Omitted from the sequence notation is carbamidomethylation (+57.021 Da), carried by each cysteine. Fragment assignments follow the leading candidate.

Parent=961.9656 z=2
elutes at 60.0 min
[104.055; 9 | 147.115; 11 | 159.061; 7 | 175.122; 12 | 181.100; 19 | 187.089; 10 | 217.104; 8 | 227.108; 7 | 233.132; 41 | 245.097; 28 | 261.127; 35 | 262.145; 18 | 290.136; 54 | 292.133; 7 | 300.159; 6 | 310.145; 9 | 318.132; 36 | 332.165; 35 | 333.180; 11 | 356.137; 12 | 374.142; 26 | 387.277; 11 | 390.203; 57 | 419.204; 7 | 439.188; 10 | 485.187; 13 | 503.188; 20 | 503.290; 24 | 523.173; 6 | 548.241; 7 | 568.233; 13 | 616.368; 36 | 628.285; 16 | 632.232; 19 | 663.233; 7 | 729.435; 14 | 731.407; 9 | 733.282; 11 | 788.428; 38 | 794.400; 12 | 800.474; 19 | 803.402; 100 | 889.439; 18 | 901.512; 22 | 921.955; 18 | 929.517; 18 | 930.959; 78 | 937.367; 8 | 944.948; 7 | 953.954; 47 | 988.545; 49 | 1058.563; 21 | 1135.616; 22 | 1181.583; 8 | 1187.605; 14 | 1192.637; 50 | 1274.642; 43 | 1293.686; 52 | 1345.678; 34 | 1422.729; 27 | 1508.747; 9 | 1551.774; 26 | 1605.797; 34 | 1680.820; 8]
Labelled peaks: 175.122: y1 +R | 387.277: y3 +VL | 729.435: y6 +LND | 800.474: y7 +A | 929.517: y8 +E | 1058.563: y9 +E | 1187.605: y10 +E | 1274.642: y11 +S | 1345.678: y12 +A | 1508.747: y13 +Y | 1605.797: y14 +P | 803.402: y14(2+) | 318.132: b2 +MW | 794.400: y14-18(2+) | 290.136: a2 | 332.165: int. PYA | 548.241: int. PYASE | 104.055: imm. M
Likeliest peptide: MWPYASEEEALNDVLR 0.99
Modifications: none
Chemical formula: C85H127N21O28S
Monoisotopic mass: 1921.8880 Da
Precursor error: +14.9 ppm
Explained intensity: 33%
Bonds covered: 11 of 15
Source protein: Branched-chain amino acid dehydrogenase (bcd, A0A1D2KIR8)
Taxon: Brochothrix thermosphacta
Neutral mass: 1921.917 Da
Residues the ladder does not order: M1-W2, L11-D13, V14-L15
Likely interfering peptide: M[+15.9949]PEEETGFSLGDLLGADK (2+), giving 147.115: y1 | 245.097: b2 | 262.145: y2 | 333.180: y3 | 374.142: b3 | 390.203: y4 | 503.188: b4 | 503.290: y5 | 632.232: b5 | 731.407: y7 | 733.282: b6 | 788.428: y8 | 901.512: y9 | 988.545: y10 | 1135.616: y11 | 1192.637: y12 | 1293.686: y13 | 1422.729: y14 | 1551.774: y15 | 1680.820: y16

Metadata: Recorded for this sample: material: bacterial cells; medium: meat simulation medium; time: exponential growth phase. Protease for the digest: trypsin. Mass spectrometer: Q Exactive HF-X. Fragmentation method: HCD.